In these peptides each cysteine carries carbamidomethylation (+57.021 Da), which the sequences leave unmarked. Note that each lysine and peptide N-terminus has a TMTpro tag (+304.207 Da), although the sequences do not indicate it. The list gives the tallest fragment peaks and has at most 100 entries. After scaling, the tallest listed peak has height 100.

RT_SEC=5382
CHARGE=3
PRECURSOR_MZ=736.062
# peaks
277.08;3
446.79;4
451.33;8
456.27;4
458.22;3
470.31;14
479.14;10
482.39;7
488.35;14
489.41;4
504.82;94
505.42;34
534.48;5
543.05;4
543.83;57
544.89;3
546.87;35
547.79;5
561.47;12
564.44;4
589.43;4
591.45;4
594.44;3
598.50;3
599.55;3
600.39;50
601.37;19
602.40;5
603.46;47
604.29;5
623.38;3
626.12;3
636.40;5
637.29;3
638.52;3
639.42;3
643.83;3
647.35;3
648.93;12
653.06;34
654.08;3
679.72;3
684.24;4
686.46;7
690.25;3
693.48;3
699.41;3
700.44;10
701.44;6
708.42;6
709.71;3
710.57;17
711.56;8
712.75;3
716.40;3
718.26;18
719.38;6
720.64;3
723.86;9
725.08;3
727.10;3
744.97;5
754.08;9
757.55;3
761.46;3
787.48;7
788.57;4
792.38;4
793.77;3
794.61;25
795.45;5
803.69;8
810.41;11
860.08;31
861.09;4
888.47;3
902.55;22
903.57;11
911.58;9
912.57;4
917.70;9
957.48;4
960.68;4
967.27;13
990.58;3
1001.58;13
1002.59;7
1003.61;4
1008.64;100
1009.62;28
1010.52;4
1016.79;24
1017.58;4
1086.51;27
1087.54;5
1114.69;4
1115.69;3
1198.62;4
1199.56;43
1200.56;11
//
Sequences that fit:
1. HYTEGAELVDSVLDVVR: 0.99
Mods: only the fixed ones
Formula: C91[13C]7H157N23[15N]2O32
Calculated monoisotopic mass: 2205.1602 Da
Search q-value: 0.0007
Cleavage: one end was not made by the enzyme
Order not shown by the fragments: H1-E4, G5-E7
Annotation:
m/z 470.31: y4-H2O
m/z 488.35: y4
m/z 489.41: y4 isotope
m/z 546.87: b7(2+)
m/z 603.46: b8(2+)
m/z 648.93: y12-H2O(2+)
m/z 653.06: b9(2+)
m/z 686.46: y13(2+)
m/z 700.44: y6
m/z 710.57: b10(2+)
m/z 754.08: b11(2+)
m/z 787.48: y7
m/z 788.57: y7 isotope
m/z 794.61: b12-H2O(2+)
m/z 803.69: b12(2+)
m/z 860.08: b13(2+)
m/z 902.55: y8
m/z 903.57: y8 isotope
m/z 917.70: b14(2+)
m/z 967.27: b15(2+)
m/z 1001.58: y9
m/z 1002.59: y9 isotope
m/z 1016.79: b16(2+)
m/z 1114.69: y10
m/z 1115.69: y10 isotope

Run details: The origin of the sample is Homo sapiens. Peptides were generated by digestion with trypsin. Acquired on Orbitrap Eclipse with CID. Fragment m/z values are accurate only to about 0.5.